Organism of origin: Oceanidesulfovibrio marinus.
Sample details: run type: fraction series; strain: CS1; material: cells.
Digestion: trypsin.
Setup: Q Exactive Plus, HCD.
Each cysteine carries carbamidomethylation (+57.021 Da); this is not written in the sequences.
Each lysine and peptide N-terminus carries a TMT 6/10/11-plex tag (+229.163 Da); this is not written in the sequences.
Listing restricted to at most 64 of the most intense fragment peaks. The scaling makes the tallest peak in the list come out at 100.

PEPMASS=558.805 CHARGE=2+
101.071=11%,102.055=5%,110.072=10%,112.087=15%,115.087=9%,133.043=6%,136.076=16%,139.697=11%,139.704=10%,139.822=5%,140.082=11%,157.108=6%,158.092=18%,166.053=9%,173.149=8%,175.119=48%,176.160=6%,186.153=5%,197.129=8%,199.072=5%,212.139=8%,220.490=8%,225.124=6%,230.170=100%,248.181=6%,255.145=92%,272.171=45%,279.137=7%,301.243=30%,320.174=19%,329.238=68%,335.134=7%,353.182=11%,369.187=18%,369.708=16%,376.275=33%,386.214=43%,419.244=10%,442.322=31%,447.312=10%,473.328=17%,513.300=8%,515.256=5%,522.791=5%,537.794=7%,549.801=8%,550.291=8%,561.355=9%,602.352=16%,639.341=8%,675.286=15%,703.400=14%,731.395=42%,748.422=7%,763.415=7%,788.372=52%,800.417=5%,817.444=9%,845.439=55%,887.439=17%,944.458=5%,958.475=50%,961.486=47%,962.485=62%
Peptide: VICENPR
Posterior probability: 99%
Monoisotopic mass: 1115.5960 Da
Explained intensity: 59%
Cleavages seen: 6 of 6
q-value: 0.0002
Species: Oceanidesulfovibrio marinus
Ions assigned:
230.170,tag ion
255.145,y2-NH3
329.238,b1
845.439,b5
788.372,y6
175.119,y1
272.171,y2
386.214,y3
731.395,b4
442.322,b2
301.243,a1
158.092,y1-NH3
369.187,y3-NH3
602.352,b3
675.286,y5
112.087,immonium R-NH3
703.400,a4
817.444,a5
550.291,p-NH3++
549.801,p-H2O++
133.043,immonium C(cam)
157.108,y1-H2O
515.256,y4
102.055,immonium E